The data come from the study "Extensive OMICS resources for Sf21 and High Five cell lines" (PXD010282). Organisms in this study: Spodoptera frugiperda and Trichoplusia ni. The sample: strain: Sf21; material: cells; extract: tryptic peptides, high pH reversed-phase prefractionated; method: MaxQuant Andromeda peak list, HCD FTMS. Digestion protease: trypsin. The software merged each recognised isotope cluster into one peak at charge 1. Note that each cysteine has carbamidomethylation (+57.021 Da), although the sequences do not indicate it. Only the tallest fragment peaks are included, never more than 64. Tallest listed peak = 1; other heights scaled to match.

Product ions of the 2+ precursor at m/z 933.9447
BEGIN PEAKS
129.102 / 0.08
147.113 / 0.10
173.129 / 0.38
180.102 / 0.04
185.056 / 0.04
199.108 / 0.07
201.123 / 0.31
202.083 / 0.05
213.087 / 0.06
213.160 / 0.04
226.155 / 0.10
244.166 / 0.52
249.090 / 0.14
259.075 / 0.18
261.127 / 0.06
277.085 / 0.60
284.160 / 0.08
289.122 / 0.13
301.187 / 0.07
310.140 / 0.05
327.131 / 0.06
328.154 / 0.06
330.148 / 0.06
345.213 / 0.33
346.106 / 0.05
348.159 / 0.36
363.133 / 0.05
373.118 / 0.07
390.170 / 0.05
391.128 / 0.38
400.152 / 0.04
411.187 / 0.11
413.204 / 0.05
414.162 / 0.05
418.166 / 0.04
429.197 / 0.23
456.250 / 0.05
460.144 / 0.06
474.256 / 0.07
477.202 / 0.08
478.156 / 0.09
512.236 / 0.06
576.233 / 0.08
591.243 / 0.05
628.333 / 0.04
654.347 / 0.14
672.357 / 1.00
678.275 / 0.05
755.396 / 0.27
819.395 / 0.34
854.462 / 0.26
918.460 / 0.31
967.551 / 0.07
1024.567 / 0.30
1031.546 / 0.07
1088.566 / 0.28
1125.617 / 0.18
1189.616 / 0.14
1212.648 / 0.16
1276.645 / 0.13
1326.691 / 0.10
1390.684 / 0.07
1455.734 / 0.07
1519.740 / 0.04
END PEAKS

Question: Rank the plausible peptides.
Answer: SIM[Oxidation]ENSTGIVM[Oxidation]PTETPK (99%)

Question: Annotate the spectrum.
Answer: 147.113 (y1), 244.166 (y2), 345.213 (y3), 474.256 (y4), 672.357 (y6), 819.395 (y7), 918.460 (y8), 1031.546 (y9), 1088.566 (y10), 1189.616 (y11), 1276.645 (y12), 1390.684 (y13), 1519.740 (y14), 201.123 (b2), 348.159 (b3), 477.202 (b4), 591.243 (b5), 678.275 (b6), 129.102 (y1-H2O), 226.155 (y2-H2O), 456.250 (y4-H2O), 654.347 (y6-H2O), 755.396 (y7-CH4SO), 854.462 (y8-CH4SO), 967.551 (y9-CH4SO), 1024.567 (y10-CH4SO), 1125.617 (y11-CH4SO), 1212.648 (y12-CH4SO), 1326.691 (y13-CH4SO), 1455.734 (y14-CH4SO), 284.160 (b3-CH4SO), 330.148 (b3-H2O), 413.204 (b4-CH4SO), 173.129 (a2), 199.108 (PT internal), 202.083 (NS internal), 213.160 (IV internal), 249.090 (M[Oxidation]E-CO internal), 259.075 (M[Oxidation]E-H2O internal), 261.127 (IM[Oxidation] internal), 277.085 (M[Oxidation]E internal), 373.118 (M[Oxidation]EN-H2O internal), 390.170 (IM[Oxidation]E internal), 391.128 (M[Oxidation]EN internal), 429.197 (PTET internal)

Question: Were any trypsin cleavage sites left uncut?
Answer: Zero.

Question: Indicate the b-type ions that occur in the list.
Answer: b2, b3, b4, b5 and b6.